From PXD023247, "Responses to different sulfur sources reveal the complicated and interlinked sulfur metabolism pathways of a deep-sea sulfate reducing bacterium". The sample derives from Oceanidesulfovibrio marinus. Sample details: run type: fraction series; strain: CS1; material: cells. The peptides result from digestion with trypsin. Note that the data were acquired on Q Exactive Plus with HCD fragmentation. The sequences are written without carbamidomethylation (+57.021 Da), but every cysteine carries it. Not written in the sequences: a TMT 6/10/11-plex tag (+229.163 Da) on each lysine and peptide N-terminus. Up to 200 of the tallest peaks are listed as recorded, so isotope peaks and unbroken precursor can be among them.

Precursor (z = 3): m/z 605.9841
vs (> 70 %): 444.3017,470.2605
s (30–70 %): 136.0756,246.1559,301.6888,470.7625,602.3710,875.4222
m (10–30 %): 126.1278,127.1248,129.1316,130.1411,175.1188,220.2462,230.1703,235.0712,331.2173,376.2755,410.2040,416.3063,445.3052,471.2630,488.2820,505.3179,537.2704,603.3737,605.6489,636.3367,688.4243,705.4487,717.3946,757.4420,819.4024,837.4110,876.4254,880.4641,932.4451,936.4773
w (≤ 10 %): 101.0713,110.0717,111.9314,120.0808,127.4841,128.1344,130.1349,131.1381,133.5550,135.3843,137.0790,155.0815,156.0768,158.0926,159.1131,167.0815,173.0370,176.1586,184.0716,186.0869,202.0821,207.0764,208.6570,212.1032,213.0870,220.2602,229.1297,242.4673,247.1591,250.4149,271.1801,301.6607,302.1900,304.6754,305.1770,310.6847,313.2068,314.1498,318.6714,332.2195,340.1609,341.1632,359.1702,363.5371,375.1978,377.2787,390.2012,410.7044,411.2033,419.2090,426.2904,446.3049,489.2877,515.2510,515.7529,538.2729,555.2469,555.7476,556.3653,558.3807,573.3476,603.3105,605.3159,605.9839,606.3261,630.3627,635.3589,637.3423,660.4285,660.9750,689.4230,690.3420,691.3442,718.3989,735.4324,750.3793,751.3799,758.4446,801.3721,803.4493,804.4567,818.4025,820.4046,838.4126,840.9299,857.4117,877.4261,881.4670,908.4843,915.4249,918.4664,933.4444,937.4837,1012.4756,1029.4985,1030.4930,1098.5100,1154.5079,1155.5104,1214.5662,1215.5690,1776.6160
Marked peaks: 376.28 y1; 505.32 y2; 602.37 y3; 301.69 y3++; 717.39 y4; 880.46 y5; 390.20 b1; 537.27 b2; 636.34 b3; 750.38 b4; 837.41 b5; 936.48 b6; 1214.57 b8; 819.40 b5-H2O; 918.47 b6-H2O; 908.48 a6; 605.98 precursor+++; 120.08 imm F; 136.08 imm Y; 230.17 intact tag; 126.13 reporter; 127.12 reporter; 128.13 reporter; 129.13 reporter; 130.13 reporter; 130.14 reporter; 131.14 reporter; 137.08 imm Y iso1; 302.19 y3++ iso1; 377.28 y1 iso1; 538.27 b2 iso1; 603.37 y3 iso1; 637.34 b3 iso1; 718.40 y4 iso1; 751.38 b4 iso1; 820.40 b5-H2O iso1; 838.41 b5 iso1; 881.47 y5 iso1; 937.48 b6 iso1; 1215.57 b8 iso1
Proposed sequence: CFVNSVYDPEK [0.99]
Mods: only the fixed ones
Error: +1.4 ppm
Share of listed intensity explained: 37%
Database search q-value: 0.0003
Protein match: Adenylyl-sulfate reductase subunit alpha (DQK91_00230, A0A6P1ZPA3)
Position in protein: 638-648
Protein's organism: Oceanidesulfovibrio marinus